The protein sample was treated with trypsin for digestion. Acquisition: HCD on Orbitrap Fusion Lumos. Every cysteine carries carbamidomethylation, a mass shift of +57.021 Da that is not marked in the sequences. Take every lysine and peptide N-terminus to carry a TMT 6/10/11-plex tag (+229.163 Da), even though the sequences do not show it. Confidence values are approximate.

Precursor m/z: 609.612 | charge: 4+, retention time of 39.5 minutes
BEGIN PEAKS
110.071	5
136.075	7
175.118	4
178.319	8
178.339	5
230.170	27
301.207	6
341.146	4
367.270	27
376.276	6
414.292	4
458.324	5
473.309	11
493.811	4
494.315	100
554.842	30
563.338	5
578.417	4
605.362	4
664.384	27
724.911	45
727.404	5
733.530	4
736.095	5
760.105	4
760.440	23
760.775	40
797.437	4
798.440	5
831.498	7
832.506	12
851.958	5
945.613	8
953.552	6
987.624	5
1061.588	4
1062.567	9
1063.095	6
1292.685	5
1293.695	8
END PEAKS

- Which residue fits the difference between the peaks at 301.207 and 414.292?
  Gap of 113.085 observed, consistent with residue mass 113.084 for leucine or isoleucine (L/I).

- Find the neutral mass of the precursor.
  2434.419 Da, found by subtracting 1.00728 from the m/z and multiplying the difference by 4.

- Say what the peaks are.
  494.315 is b_5^2 | 724.911 is y_8^2 | 554.842 is y_5^2 | 230.170 is intact tag | 664.384 is b_8^2 | 367.270 is y_2^2 | 473.309 is y_4^2 | 945.613 is y_4 | 136.075 is imm. Y | 376.276 is y_1 | 301.207 is b_1 | 987.624 is b_5 | 851.958 is b_11^2 | 733.530 is y_2 | 341.146 is int(DPQ) | 414.292 is b_2 | 605.362 is p-NH3^4

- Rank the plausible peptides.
  ALTKDPQDYPDKK (near certain, 99%)

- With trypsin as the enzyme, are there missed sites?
  Cleavage did not occur after K4 and K12; the total is 2.

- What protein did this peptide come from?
  DNA polymerase alpha catalytic subunit (POLA1, P09884), residues 1138 to 1150.

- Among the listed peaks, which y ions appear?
  y1, y2, y4, y5 and y8.